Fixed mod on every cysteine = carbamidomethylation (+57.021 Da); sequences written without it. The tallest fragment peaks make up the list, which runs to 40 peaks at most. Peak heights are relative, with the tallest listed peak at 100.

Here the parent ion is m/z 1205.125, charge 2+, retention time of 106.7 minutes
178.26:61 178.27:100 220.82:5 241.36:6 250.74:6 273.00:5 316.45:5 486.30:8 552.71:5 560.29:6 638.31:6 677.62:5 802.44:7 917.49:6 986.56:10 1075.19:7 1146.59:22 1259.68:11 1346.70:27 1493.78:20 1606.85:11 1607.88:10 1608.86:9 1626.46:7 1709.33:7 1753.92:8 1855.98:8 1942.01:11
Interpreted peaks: 486.30 y4, 802.44 y8, 986.56 y10 +AL, 1146.59 y11 +C, 1259.68 y12 +I, 1346.70 y13 +S, 1493.78 y14 +F, 1606.85 y15 +L, 1753.92 y16 +F, 1942.01 y18 +ST, 638.31 b7-18
Assignment: AADPISTFLFSICALGSTAPTLR (strong)
Modified residues: only the fixed ones; Formula: C108H173N27O33S; Calculated mass: 2408.2410 Da; Explained intensity: 35%; Bonds covered: 10 of 22; From protein: Probable proton-coupled zinc antiporter SLC30A3 (SLC30A3, A0A2I3N9Q5); Protein positions: 264-286; Observed mass: 2408.235 Da

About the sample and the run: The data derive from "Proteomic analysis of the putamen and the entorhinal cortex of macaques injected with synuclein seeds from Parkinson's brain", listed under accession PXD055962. Sample conditions: organism: Papio (baboon). Cleaved with trypsin. Recorded with HCD fragmentation (instrument: Orbitrap Fusion Lumos).